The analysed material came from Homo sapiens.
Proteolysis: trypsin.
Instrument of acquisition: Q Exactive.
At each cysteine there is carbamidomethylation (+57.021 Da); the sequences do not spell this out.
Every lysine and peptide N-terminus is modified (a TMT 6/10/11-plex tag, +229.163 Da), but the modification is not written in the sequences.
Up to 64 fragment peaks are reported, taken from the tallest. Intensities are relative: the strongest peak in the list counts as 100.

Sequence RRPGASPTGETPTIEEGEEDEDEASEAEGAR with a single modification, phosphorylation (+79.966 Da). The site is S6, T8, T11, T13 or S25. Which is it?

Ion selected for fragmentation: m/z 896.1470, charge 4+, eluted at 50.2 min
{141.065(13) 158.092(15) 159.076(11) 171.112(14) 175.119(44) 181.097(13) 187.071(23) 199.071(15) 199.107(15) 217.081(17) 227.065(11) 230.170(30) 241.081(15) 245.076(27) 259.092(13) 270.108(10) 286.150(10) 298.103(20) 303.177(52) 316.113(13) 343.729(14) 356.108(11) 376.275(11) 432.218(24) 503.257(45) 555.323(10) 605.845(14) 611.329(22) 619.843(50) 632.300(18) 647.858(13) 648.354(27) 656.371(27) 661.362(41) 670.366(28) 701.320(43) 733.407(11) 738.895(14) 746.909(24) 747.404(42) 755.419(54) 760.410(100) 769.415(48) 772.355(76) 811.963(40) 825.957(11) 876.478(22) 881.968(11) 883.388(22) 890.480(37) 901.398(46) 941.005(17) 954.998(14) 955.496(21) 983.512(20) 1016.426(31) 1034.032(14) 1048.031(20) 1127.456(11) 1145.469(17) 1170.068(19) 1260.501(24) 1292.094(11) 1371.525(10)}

Modification site S25, peptide RRPGASPTGETPTIEEGEEDEDEAS(+79.97)EAEGAR. The assignment to S25 agrees with b13++ at 769.415, b15++ at 890.480 and b17++ at 983.512, while the assignment to T13 does not. Agreement with b11++ at 670.366, b13++ at 769.415 and b15++ at 890.480 is found for S25 but not for T11. b10++ at 619.843, b13++ at 769.415 and b15++ at 890.480 can be matched with the modification on S25, but not with it on T8.

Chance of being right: 0.99
Peak annotations:
175.12  y1 +R
303.18  y3 +GA
432.22  y4 +E
503.26  y5 +A
632.30  y6 +E
555.32  b9++
619.84  b10++ +E
670.37  b11++ +T
769.42  b13++ +PT
825.96  b14++ +I
890.48  b15++ +E
955.00  b16++ +E
983.51  b17++ +G
1048.03  b18++ +E
1170.07  b20++ +ED
1292.09  b22++ +ED
158.09  y1-NH3
286.15  y3-NH3
701.32  y7-H3PO4
772.36  y8-H3PO4
901.40  y9-H3PO4
1016.43  y10-H3PO4
1145.47  y11-H3PO4
1260.50  y12-H3PO4
611.33  b10-NH3++
661.36  b11-H2O++
760.41  b13-H2O++
881.97  b15-NH3++
141.07  internal-AS-H2O
159.08  internal-AS
171.11  internal-PT-CO
181.10  internal-PT-H2O
187.07  internal-GE
199.11  internal-PT
217.08  internal-ED-CO
227.07  internal-ED-H2O
241.08  internal-EE-H2O
245.08  internal-ED
259.09  internal-EE
298.10  internal-EEG-H2O
316.11  internal-EEG
230.17  intact tag
955.50  b16++ M+1